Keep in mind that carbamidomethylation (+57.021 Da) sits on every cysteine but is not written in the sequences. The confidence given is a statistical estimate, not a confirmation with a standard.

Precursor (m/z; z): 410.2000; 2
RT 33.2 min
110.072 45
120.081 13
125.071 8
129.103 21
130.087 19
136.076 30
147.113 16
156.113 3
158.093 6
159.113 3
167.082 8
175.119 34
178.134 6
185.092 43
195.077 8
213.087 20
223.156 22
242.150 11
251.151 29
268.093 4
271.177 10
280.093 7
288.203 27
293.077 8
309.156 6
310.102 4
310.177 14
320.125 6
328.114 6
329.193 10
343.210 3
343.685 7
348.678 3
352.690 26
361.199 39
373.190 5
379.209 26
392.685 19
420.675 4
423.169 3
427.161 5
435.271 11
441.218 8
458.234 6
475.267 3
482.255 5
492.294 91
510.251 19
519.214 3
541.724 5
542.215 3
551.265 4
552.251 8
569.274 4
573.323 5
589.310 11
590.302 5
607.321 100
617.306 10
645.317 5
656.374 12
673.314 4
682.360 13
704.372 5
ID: DPDGFLR - strong
Monoisotopic mass: 818.3923 Da | Error: -8.3 ppm | Intensity explained: 46% | Protein: Rab11 family-interacting protein 4 (RAB11FIP4, Q86YS3) | Observed mass: 818.385 Da | Residues whose order the peaks leave open: none
Assignments: imm(F) = 120.081 | y(1)-NH3 = 158.093 | y(1) = 175.119 | a(2) = 185.092 | b(2)-H2O = 195.077 | b(2) = 213.087 | y(2)-NH3 = 271.177 | y(2) = 288.203 | b(3)-H2O = 310.102 | int DGF = 320.125 | b(3) = 328.114 | y(6)-H2O++ = 343.685 | y(6)++ = 352.690 | y(3) = 435.271 | y(4)-NH3 = 475.267 | y(4) = 492.294 | y(5)-H2O = 589.310 | y(5) = 607.321 | y(6) = 704.372
Another precursor seems to contribute: HLQMYK [z=2] - y(1) = 147.113 | b(2) = 251.151 | y(2) = 310.177 | b(3) = 379.209 | y(3) = 441.218 | b(4) = 510.251 | y(4) = 569.274 | b(5) = 673.314 | y(5) = 682.360

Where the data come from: The specimen is from Homo sapiens. For digestion, trypsin was used. These are HCD spectra.